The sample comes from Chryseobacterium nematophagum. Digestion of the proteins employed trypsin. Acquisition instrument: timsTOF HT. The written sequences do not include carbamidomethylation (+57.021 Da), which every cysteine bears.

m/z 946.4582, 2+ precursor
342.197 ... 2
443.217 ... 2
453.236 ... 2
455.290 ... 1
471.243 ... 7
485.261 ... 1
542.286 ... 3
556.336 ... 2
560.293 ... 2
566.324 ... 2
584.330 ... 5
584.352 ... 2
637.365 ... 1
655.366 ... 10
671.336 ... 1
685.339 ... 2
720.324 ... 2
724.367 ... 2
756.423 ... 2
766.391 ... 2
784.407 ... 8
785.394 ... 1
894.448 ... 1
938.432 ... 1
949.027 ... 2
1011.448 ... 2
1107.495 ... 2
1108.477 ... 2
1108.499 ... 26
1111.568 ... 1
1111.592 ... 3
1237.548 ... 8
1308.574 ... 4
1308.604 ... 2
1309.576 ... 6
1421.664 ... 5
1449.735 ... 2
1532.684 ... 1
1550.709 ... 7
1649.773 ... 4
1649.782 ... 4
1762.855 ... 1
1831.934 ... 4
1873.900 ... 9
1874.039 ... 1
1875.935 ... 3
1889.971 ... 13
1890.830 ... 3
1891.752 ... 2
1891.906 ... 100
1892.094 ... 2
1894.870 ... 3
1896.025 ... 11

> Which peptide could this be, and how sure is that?
ELVELAEPYQCTFHR
ID confidence: 0.99

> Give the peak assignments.
560.293 [y4], 720.324 [y5 +C], 1011.448 [y7 +YQ], 1108.499 [y8 +P], 1237.548 [y9 +E], 1308.574 [y10 +A], 1421.664 [y11 +L], 1550.709 [y12 +E], 1649.773 [y13 +V], 1762.855 [y14 +L], 471.243 [b4], 584.330 [b5 +L], 655.366 [b6 +A], 784.407 [b7 +E], 542.286 [y4-H2O], 1532.684 [y12-H2O], 453.236 [b4-H2O], 566.324 [b5-H2O], 766.391 [b7-H2O], 556.336 [a5], 1891.906 [precursor], 1309.576 [y10+i]

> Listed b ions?
b4, b5, b6 and b7.

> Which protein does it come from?
PF03932 family protein CutC (cutC, A0A3M7LAL6), residues 108 to 122.